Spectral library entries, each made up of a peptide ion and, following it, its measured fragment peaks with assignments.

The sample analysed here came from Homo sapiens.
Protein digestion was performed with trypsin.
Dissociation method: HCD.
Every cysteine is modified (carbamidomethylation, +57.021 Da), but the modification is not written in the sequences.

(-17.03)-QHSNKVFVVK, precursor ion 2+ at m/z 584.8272
110.071	8	Imm-H
115.086	2	?
120.081	17	Imm-F
120.151	2	?
121.014	2	?
129.102	72	y(1)-H2O
130.086	51	y(1)-NH3
136.076	4	?
136.132	2	?
143.204	3	?
147.101	4	?
147.112	100	y(1)
171.148	3	?
183.148	3	?
200.863	3	?
201.123	3	?
207.667	3	?
219.149	5	int(VF-CO)
221.102	43	a(2)
228.170	9	y(2)-H2O
229.116	4	?
235.080	4	?
246.180	62	y(2)
247.142	5	int(VF)
249.074	6	?
249.097	75	b(2)
261.127	4	?
264.108	9	?
266.114	4	?
276.613	4	?
284.008	4	?
292.103	37	?
321.175	15	?
336.128	28	b(3)
345.248	16	y(3)
374.708	6	?
398.706	10	?
405.188	7	?
412.706	9	b(7)++
431.218	5	?
432.159	9	b(4)-H2O
439.732	6	?
448.241	38	?
449.236	6	?
450.170	19	b(4)
453.728	4	b(8)-NH3++
455.967	5	?
462.240	16	b(8)++
462.740	17	b(8)++ isotope
467.193	8	?
487.263	9	?
492.319	32	y(4)
496.993	8	?
526.395	5	?
534.228	17	?
543.232	5	?
555.294	4	?
561.241	6	b(5)-NH3
567.301	7	?
575.289	17	?
575.820	42	p-H2O++
576.812	7	?
578.268	21	b(5)
591.386	21	y(5)
605.264	23	?
630.354	6	?
633.344	5	?
634.355	7	?
640.342	5	?
657.365	20	?
659.322	31	b(6)-H2O
675.384	5	?
677.336	49	b(6)
718.344	5	?
719.474	7	y(6)
762.399	7	?
763.395	7	?
774.458	7	?
776.406	9	?
786.408	9	?
807.371	6	b(7)-NH3
824.399	43	b(7)
833.518	9	y(7)
875.472	8	?
876.483	9	?
895.473	6	a(8)
906.451	7	b(8)-NH3
920.553	42	y(8)
923.471	80	b(8)
1022.539	37	b(9)
1123.526	43	?
1124.551	18	?
Assignment confidence: high

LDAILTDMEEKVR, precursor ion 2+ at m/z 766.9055
101.071	4	?
102.055	4	Imm-E
110.071	67	?
120.081	25	?
129.102	40	?
130.065	5	?
130.086	8	?
136.075	36	?
143.118	4	?
147.113	15	?
157.133	17	?
158.092	4	y(1)-NH3
159.091	6	?
169.133	6	?
171.112	5	?
173.128	9	?
175.119	36	y(1)
183.113	6	?
183.148	7	?
185.128	10	?
185.164	6	?
187.072	5	?
197.128	5	?
199.180	7	?
201.123	19	a(2)
211.144	5	?
212.103	4	?
214.119	13	?
215.138	7	?
227.175	5	?
228.134	5	?
229.118	50	b(2)
239.114	6	?
244.165	4	?
247.129	4	?
249.159	5	?
258.098	6	?
272.167	5	?
274.187	16	y(2)
275.124	18	?
281.128	4	?
288.202	22	?
298.155	7	?
299.135	5	?
300.155	100	b(3)
322.130	5	?
340.140	5	?
342.203	5	?
367.235	9	?
383.190	4	?
385.244	22	a(4)
402.282	7	y(3)
413.238	24	b(4)
417.208	6	?
435.213	8	?
453.224	14	?
474.249	4	?
504.243	6	y(8)++
531.253	9	?
531.326	6	y(4)
531.761	8	?
540.264	11	?
560.786	12	y(9)++
561.284	16	y(9)++ isotope
599.790	9	?
608.796	17	?
617.331	8	y(10)++
652.847	9	y(11)++
660.367	6	y(5)
668.265	5	?
694.353	7	?
700.827	6	?
701.332	6	?
710.353	6	y(12)++
724.337	6	?
757.367	8	?
757.875	9	?
758.387	9	p-NH3++
791.406	20	y(6)
841.419	12	?
875.452	6	?
876.449	8	?
906.432	24	y(7)
908.428	4	?
942.465	28	?
989.529	6	?
990.458	4	y(8)-NH3
1007.480	60	y(8)
1017.388	4	?
1027.465	6	?
1029.488	5	?
1060.574	5	?
1061.518	6	?
1079.525	36	?
1095.550	4	?
1102.555	5	y(9)-H2O
1120.564	55	y(9)
1216.588	12	?
1233.649	7	y(10)
1276.641	4	?
Assignment confidence: high